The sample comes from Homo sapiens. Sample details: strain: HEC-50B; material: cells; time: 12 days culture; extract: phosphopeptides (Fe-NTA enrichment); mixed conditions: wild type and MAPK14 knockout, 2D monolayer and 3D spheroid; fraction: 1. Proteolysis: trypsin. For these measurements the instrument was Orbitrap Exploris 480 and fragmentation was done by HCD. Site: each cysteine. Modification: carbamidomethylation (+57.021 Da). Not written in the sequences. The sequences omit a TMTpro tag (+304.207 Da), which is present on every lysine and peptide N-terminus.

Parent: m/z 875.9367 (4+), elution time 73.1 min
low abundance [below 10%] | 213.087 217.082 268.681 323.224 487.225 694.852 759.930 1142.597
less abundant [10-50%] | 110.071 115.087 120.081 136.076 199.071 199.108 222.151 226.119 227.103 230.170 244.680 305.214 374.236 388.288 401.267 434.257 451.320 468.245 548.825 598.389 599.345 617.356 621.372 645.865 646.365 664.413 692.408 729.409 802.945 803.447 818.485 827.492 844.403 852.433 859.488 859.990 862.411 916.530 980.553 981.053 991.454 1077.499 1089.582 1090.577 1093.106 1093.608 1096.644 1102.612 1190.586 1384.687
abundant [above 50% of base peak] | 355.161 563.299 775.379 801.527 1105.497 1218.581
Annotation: 451.320 is y1 +K; 801.527 is y4 +PPR; 401.267 is y4++; 694.852 is y9++; 434.257 is b1 +E; 563.299 is b2 +E; 775.379 is b4 +PD; 862.411 is b5 +S; 991.454 is b6 +E; 1105.497 is b7 +N; 1218.581 is b8 +I; 1096.644 is y7-H3PO4; 548.825 is y7-H3PO4++; 617.356 is y8-H3PO4++; 645.865 is y9-H3PO4++; 802.945 is y12-H3PO4++; 859.488 is y13-H3PO4++; 980.553 is y15-H3PO4++; 1093.106 is y17-H3PO4++; 844.403 is b5-H2O; 1077.499 is a7; 1190.586 is a8; 199.071 is internal SE-H2O; 199.108 is internal EP-CO; 213.087 is internal PD; 217.082 is internal SE; 226.119 is internal PQ; 227.103 is internal EP; 355.161 is internal PQE; 468.245 is internal IPQE; 110.071 is immonium H; 305.214 is cleaved tag; 646.365 is y9-H3PO4++ isotope; 803.447 is y12-H3PO4++ isotope; 859.990 is y13-H3PO4++ isotope; 981.053 is y15-H3PO4++ isotope; 1093.608 is y17-H3PO4++ isotope
Leading candidate: EEPDSENIPQELLSNLGHPES[Phospho]PPRK
Estimated confidence: 0.90
Modifications: phosphorylation on S21
Formula: C136[13C]14H241N36[15N]4O53P
Mass error: -8.7 ppm
Share of listed intensity explained: 73%
Cleavages seen: 10 of 24
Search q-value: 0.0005
From protein: S-phase kinase-associated protein 2 (SKP2, Q13309)
Position in protein: 44-68
Measured neutral mass: 3499.718 Da
Order taken from the database: P3-D4, P9-L16, G17-S21, P22-R24